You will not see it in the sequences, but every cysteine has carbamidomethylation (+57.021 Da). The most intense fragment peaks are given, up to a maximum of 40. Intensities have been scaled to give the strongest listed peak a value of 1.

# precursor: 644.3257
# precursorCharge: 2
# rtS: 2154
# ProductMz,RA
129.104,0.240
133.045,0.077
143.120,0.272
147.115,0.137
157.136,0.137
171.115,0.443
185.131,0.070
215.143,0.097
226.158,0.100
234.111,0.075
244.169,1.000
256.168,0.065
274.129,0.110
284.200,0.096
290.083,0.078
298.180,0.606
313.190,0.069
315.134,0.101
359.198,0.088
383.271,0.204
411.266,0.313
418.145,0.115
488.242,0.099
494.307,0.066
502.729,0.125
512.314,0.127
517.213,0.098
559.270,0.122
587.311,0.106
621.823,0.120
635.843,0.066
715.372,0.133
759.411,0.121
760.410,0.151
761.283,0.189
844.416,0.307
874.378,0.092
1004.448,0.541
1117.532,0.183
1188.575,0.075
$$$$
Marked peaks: 147.115 (y1); 244.169 (y2); 359.198 (y3); 488.242 (y4); 587.311 (y5); 715.372 (y6); 844.416 (y7); 1004.448 (y8); 502.729 (y8++); 1117.532 (y9); 559.270 (y9++); 1188.575 (y10); 171.115 (b2); 284.200 (b3); 129.104 (y1-H2O); 226.158 (y2-H2O); 143.120 (a2); 157.136 (internal AI-CO); 185.131 (internal AI); 290.083 (internal CE); 418.145 (internal CEQ); 517.213 (internal CEQV); 133.045 (C(cam) immonium)
Peptide: VAICEQVEDPK, 0.99
Formula: C54H90N14O20S | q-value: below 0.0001 | Observed mass: 1286.637 Da

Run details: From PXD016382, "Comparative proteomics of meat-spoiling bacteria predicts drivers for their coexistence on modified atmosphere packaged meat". Experimental condition: material: bacterial cells; medium: meat simulation medium; time: exponential growth phase. The peptides come from proteins digested with trypsin. MS instrument: Q Exactive HF-X | fragmentation: HCD.